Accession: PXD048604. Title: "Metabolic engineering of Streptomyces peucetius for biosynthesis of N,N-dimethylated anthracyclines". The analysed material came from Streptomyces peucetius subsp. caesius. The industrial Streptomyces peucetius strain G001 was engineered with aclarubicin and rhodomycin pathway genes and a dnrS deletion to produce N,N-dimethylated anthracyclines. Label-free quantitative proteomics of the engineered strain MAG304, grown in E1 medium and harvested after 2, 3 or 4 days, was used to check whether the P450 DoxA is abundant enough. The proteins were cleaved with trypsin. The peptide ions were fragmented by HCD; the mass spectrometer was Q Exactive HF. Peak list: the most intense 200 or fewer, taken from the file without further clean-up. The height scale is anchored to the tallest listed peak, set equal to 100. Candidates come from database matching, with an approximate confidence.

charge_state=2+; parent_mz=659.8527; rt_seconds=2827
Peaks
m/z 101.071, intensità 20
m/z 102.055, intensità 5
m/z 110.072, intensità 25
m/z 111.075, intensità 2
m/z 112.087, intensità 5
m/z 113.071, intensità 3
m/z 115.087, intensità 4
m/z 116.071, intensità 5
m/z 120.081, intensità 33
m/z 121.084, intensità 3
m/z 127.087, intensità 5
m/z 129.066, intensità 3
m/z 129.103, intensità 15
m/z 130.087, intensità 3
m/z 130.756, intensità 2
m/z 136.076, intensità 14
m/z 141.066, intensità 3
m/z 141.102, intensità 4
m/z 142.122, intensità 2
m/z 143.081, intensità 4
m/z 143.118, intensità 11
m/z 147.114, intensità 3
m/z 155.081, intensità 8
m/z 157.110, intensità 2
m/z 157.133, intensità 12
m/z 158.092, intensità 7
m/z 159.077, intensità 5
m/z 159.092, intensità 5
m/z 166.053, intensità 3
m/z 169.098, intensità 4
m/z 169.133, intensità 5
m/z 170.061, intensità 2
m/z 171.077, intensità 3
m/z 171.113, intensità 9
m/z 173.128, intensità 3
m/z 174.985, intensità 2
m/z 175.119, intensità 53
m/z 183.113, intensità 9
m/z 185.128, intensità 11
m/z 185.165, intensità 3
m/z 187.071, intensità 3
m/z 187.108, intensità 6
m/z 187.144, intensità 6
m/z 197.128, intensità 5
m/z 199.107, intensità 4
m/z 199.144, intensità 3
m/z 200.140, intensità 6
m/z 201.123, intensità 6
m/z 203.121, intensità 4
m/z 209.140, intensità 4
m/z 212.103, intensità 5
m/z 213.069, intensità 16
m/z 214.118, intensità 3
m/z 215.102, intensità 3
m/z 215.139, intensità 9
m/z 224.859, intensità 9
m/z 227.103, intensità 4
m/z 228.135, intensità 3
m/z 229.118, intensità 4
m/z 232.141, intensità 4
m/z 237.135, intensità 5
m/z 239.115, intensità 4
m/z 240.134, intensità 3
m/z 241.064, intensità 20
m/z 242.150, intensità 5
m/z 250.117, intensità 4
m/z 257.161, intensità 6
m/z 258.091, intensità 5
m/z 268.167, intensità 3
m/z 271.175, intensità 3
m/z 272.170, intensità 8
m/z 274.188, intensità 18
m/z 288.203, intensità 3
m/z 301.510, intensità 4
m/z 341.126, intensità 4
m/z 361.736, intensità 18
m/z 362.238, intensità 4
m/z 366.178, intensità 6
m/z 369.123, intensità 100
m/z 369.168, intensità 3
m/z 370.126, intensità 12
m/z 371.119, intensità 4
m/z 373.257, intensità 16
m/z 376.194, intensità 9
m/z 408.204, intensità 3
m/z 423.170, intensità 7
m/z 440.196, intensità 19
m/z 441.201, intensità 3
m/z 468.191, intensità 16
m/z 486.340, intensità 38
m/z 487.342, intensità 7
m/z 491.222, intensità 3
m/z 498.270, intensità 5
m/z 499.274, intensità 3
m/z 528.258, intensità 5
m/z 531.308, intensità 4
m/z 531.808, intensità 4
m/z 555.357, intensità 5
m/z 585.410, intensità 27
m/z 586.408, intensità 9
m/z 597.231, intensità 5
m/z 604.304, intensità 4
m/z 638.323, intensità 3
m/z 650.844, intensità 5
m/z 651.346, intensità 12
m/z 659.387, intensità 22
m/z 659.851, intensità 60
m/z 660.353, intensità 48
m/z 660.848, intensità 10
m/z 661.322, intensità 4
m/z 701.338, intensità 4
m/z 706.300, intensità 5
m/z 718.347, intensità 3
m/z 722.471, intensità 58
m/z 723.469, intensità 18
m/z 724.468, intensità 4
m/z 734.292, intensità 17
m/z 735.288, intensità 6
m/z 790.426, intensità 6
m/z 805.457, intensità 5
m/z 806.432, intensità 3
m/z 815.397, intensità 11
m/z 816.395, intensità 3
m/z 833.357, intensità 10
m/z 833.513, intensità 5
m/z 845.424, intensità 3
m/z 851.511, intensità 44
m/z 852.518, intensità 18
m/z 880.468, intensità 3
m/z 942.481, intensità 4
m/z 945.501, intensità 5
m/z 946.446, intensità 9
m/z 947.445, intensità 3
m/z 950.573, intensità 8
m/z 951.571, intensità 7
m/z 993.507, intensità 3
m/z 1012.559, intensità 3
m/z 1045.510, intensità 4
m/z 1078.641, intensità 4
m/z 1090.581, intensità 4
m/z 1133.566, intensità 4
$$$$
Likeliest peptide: C[Pyro-carbamidomethyl]PQVEHVLVVR
Certainty: 75%
Alternative assignments: nothing close
Peaks accounted for: 101.07 is immonium Q | 102.06 is immonium E | 110.07 is immonium H | 111.08 is immonium H isotope | 112.09 is immonium R-NH3 | 157.11 is y1-H2O | 158.09 is y1-NH3 | 175.12 is y1 | 199.14 is internal-VV | 200.14 is internal-QV-CO | 201.12 is internal-VE-CO | 209.14 is internal-HV-CO | 213.07 is a2 | 228.14 is internal-QV | 229.12 is internal-VE | 237.14 is internal-HV | 241.06 is b2 | 257.16 is y2-NH3 | 274.19 is y2 | 341.13 is a3 | 361.74 is y6++ | 362.24 is y6++ isotope | 366.18 is internal-VEH | 369.12 is b3 | 370.13 is b3 isotope | 373.26 is y3 | 440.20 is a4 | 441.20 is a4 isotope | 468.19 is b4 | 486.34 is y4 | 487.34 is y4 isotope | 531.31 is y9-NH3++ | 531.81 is y9-NH3++ isotope | 585.41 is y5 | 586.41 is y5 isotope | 597.23 is b5 | 650.84 is prec-H2O++ | 659.85 is prec++ | 660.35 is prec++ isotope | 706.30 is a6 | 722.47 is y6 | 723.47 is y6 isotope | 724.47 is y6 2nd isotope | 734.29 is b6 | 833.36 is b7 | 851.51 is y7 | 852.52 is y7 isotope | 946.45 is b8 | 947.45 is b8 isotope | 950.57 is y8 | 951.57 is y8 isotope | 1045.51 is b9 | 1078.64 is y9